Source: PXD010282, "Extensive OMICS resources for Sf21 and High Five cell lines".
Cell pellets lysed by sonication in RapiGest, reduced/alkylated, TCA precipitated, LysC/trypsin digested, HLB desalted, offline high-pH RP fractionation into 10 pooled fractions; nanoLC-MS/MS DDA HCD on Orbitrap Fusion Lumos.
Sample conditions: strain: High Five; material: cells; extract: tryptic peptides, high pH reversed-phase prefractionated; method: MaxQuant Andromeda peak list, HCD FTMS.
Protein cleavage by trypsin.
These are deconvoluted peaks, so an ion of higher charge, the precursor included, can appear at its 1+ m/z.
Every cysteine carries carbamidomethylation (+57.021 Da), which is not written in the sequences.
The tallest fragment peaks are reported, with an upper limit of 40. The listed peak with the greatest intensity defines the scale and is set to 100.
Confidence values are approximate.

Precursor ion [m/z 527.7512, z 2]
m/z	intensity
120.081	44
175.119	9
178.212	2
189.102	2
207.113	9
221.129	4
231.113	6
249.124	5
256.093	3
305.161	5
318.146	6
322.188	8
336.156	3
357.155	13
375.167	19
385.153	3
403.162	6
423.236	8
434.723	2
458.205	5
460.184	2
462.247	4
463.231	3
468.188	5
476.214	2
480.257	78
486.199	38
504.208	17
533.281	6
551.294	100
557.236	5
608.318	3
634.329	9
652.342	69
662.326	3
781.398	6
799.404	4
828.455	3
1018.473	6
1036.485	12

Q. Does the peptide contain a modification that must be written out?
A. Yes, report cyclisation to pyroglutamate on the N-terminus.

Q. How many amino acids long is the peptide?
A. It has 10 residues.

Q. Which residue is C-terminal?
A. Arginine [R].

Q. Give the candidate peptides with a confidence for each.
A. [-17.0265]-QGSFTAGTFR
Chance of being right: 0.99

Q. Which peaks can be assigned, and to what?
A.
- y5, 551.29
- y4, 480.26
- y6, 652.34
- immonium F, 120.08
- b5-H2O, 486.20
- a4, 375.17
- b5, 504.21
- y1, 175.12
- y6-H2O, 634.33
- y2, 322.19
- y3, 423.24
- internal SFT-H2O, 318.15
- internal FT-H2O, 231.11
- y5-H2O, 533.28
- b4, 403.16
- y7-H2O, 781.40
- internal FT, 249.12
- b6-H2O, 557.24
- y2-NH3, 305.16
- y4-H2O, 462.25
- internal FT-CO, 221.13
- y7, 799.40
- b4-H2O, 385.15
- y4-NH3, 463.23
- b3, 256.09
- internal SFT, 336.16
- a5, 476.21
- y8-H2O(2+), 434.72

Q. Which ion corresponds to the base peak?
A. The peak at m/z 551.294 belongs to y5, i.e. the last 5 residues (AGTFR), charge 1+.

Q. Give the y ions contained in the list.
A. y1, y2, y3, y4, y5, y6 and y7.

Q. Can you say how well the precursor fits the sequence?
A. The m/z should be 527.7513 in theory, so the error is -0.1 ppm.